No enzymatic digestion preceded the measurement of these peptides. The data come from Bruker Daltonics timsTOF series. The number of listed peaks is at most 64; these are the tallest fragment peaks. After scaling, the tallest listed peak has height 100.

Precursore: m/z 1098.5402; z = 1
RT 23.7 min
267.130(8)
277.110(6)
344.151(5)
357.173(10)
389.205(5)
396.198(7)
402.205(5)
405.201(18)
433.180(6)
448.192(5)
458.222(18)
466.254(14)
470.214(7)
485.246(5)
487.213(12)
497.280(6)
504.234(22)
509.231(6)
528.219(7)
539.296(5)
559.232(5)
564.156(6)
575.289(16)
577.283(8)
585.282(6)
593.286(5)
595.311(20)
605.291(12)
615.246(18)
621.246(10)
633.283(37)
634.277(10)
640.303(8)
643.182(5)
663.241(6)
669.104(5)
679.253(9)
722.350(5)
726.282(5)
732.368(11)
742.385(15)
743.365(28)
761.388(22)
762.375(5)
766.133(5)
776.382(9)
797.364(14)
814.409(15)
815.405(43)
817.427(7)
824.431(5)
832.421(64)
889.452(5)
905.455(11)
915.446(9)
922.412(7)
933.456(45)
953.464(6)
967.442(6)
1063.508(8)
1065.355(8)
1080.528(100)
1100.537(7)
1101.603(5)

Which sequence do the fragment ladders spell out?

The 1+ precursor ion, m/z 1098.5402, has neutral mass 1097.533 Da.

Beginning at water plus a proton (19.018), read the y ions from the C-terminus:
y2 267.130: +248.112 = possibly F + T
y4 466.254: +199.124 = possibly A + K
y5 595.311: +129.057 = E
y6 742.385: +147.074 = F
Difference between MH+ and the last y ion: 356.16 = a stretch that the mass alone does not identify

b series (read from the N-terminus; start 1.007, a proton):
b ion 357.173: +356.166 = a stretch that the mass alone does not identify
b ion 504.234: +147.061 = F
b ion 633.283: +129.049 = E
b ion 761.388: +128.105 = K
b ion 832.421: +71.033 = A
b ion 933.456: +101.035 = T
Mass difference, last b ion to MH+ minus H2O: 147.07 = F

So far the sequence reads <gap 356.166>FEKATF, with masses in place of the unread parts.

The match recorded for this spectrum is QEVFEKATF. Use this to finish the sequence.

QEV accounts for the 356.166 gap (calc. 356.170).
Its calculated mass is 1097.539 Da, and the precursor gives 1097.533.

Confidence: 99%
Peak identities:
267.130: y2 +TF
466.254: y4 +KA
595.311: y5 +E
742.385: y6 +F
357.173: b3 +QEV
504.234: b4 +F
633.283: b5 +E
761.388: b6 +K
832.421: b7 +A
933.456: b8 +T
577.283: y5-H2O
824.431: y7-NH3
953.464: y8-NH3
487.213: b4-NH3
743.365: b6-H2O
814.409: b7-H2O
815.405: b7-NH3
915.446: b8-H2O
605.291: a5
905.455: a8
1080.528: precursor-H2O
634.277: b5 isotope